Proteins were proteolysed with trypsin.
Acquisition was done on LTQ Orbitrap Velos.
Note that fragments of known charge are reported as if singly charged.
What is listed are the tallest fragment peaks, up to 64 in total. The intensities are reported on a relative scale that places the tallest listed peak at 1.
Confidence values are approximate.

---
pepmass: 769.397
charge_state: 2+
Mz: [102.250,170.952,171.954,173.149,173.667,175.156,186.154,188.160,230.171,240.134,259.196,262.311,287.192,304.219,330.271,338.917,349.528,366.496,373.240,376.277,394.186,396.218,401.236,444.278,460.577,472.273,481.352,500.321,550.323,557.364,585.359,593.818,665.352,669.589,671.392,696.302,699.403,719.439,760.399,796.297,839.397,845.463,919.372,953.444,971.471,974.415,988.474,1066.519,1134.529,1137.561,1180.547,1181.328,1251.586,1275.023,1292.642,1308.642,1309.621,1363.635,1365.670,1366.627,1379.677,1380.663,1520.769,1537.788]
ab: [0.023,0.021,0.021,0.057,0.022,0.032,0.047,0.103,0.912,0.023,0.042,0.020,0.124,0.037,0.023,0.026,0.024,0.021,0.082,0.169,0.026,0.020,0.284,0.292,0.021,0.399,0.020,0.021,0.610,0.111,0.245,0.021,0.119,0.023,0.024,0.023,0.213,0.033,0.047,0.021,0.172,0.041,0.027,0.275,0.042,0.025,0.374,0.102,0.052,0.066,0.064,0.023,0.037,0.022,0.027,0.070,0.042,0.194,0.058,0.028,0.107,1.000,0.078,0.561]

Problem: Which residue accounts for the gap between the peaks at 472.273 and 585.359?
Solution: They sit 113.086 apart, and that matches leucine or isoleucine (L/I) (residue mass 113.084).

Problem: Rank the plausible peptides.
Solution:
#1 [+229.1629]-GNALNC[+71.0371]DC[+71.0371]K[+229.1629] [near certain, 99%]

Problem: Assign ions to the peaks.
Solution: 230.171 is intact tag, 259.196 is a(1), 287.192 is b(1), 373.240 is a(2), 376.277 is y(1), 401.236 is b(2), 444.278 is a(3), 472.273 is b(3), 550.323 is y(2), 557.364 is a(4), 585.359 is b(4), 665.352 is y(3), 699.403 is b(5), 760.399 is parent-H2O^2+, 839.397 is y(4), 953.444 is y(5), 988.474 is b(7), 1066.519 is y(6), 1137.561 is y(7), 1537.788 is parent

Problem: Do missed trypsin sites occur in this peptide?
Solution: Count: 0.

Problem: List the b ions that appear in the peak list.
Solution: b1, b2, b3, b4, b5 and b7.